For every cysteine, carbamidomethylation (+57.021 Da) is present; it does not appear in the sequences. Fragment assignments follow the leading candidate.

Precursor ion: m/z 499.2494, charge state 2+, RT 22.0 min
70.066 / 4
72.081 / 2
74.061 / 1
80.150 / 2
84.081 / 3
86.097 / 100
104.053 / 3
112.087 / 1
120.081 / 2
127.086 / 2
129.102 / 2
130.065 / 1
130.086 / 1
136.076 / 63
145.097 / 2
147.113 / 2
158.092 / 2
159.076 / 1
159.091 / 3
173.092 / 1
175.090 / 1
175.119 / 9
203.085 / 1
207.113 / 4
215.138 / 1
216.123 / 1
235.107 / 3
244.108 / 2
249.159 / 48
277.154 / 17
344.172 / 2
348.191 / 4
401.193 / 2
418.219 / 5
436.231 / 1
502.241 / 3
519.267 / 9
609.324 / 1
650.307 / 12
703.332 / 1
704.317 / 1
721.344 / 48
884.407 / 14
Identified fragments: 175.119 is y1, 418.219 is y3, 519.267 is y4, 650.307 is y5, 721.344 is y6, 884.407 is y7, 277.154 is b2, 348.191 is b3, 158.092 is y1-NH3, 344.172 is y2-NH3, 401.193 is y3-NH3, 502.241 is y4-NH3, 703.332 is y6-H2O, 704.317 is y6-NH3, 249.159 is a2, 159.076 is int TG, 175.090 is int AM-CO, 203.085 is int AM, 207.113 is int YA-CO, 235.107 is int YA, 244.108 is int GW, 74.061 is immonium T, 86.097 is immonium L/I, 104.053 is immonium M, 112.087 is immonium R-NH3, 136.076 is immonium Y, 159.091 is immonium W
Rank 1: IYAMTGWR, almost certain
Elemental formula: C46H68N12O11S
Calculated monoisotopic mass: 996.4851 Da
Precursor mass error: -0.9 ppm
Bonds covered: 6 of 7
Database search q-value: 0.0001
Source protein: Aminotransferase (COPRO5265_1194, B5Y9Q5)
Protein's organism: Coprothermobacter proteolyticus
Measured neutral mass: 996.484 Da
Order taken from the database: G6-W7

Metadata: Recorded for this sample: organism: SEM1b microbial consortium (Ruminiclostridium thermocellum, Coprothermobacter proteolyticus, Methanothermobacter thermautotrophicus and others); material: cells from culture; medium: spruce cellulose medium; time: 13 h. The digesting enzyme was trypsin. Instrument = Q Exactive; fragmentation = HCD.